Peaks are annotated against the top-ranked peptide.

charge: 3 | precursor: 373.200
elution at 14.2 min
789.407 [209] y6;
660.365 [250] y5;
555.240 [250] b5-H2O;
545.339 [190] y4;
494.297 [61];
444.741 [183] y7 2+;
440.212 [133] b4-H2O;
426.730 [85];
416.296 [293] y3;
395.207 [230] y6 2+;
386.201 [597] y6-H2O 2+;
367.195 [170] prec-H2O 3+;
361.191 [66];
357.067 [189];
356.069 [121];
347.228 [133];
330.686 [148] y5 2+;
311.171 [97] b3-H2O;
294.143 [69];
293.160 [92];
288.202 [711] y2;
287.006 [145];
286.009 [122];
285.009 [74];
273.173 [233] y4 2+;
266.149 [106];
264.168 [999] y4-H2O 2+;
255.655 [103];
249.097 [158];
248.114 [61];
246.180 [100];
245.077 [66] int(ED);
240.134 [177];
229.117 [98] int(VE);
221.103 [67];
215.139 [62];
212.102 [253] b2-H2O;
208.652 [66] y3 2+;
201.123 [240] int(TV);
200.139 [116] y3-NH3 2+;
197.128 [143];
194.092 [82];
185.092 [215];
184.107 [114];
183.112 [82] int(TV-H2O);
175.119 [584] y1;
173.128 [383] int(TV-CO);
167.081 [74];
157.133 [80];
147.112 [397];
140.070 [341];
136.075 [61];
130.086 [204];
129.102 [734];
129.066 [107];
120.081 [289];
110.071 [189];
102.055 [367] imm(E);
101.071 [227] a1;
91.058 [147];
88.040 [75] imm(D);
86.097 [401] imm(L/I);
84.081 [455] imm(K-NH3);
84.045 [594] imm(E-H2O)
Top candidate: QTVEDEKLR (0.99)
Chemical formula: C46H80N14O18
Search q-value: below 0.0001
Protein match: Heat shock-related 70 kDa protein 2 (HSPA2, P54652)
Residues whose order the peaks leave open: Q1-T2

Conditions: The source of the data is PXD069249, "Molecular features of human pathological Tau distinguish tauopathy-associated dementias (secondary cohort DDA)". The sample originates from Homo sapiens. Brain homogenised, sarkosyl-insoluble fraction isolated, FASP digestion with trypsin, C18 desalting; nanoLC (120 min gradient, C18) on Q Exactive, label-free DDA with HCD. Recorded for this sample: material: brain tissue, Brodmann area 39; extract: sarkosyl-insoluble fraction; clinical group: progressive supranuclear palsy. enzyme=trypsin. Instrument: Q Exactive HF, HCD.